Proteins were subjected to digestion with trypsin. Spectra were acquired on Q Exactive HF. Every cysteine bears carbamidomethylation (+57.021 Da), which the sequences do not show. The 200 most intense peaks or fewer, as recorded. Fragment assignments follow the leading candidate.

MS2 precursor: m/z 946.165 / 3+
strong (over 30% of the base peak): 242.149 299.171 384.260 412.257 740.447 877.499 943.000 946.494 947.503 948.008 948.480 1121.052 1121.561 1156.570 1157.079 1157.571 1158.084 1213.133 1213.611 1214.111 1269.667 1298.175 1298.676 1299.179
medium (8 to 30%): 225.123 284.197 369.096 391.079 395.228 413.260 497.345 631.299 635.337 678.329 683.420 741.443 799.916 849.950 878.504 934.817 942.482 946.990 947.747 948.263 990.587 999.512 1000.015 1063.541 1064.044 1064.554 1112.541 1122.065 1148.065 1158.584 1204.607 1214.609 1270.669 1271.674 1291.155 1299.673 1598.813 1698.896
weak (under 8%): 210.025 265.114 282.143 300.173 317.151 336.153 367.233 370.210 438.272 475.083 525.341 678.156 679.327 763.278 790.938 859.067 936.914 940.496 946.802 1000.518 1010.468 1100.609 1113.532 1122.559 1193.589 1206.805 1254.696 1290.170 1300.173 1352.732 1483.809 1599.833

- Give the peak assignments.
  1157.079 y20²⁺ M+1, 1298.676 y23²⁺ M+1, 1157.571 y20²⁺ M+2, 1156.570 y20²⁺, 299.171 b3, 1121.561 b10-H2O, 242.149 b2, 1269.667 y22²⁺, 877.499 y8, 740.447 y7, 412.257 b4, 1299.179 y23²⁺ M+2, 1298.175 y23²⁺, 1121.052 y19²⁺, 384.260 a4, 1213.133 y21²⁺, 1299.673 y23²⁺ M+3, 741.443 y7 M+1, 1063.541 y18²⁺, 284.197 GLI internal, 999.512 y17²⁺, 1148.065 y20-NH3²⁺, 413.260 b4 M+1, 1000.015 y17²⁺ M+1, 942.482 y16²⁺, 799.916 y14²⁺, 395.228 b4-NH3, 1112.541 y19-NH3²⁺, 683.420 y6, 1064.554 y18²⁺ M+2, 1598.813 y14, 497.345 a5, 990.587 y9, 1204.607 y21-NH3²⁺, 878.504 y8 M+1, 225.123 b2-NH3, 1064.044 y18²⁺ M+1, 1483.809 y13, 1122.559 b10-H2O M+1, 1000.518 y17²⁺ M+2, 525.341 b5, 940.496 precursor-NH3³⁺, 1254.696 y11, 282.143 b3-NH3, 300.173 b3 M+1

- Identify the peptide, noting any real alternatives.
  #1 LQGLIADQNWVDTQTYIHGPLGQLR | 0.99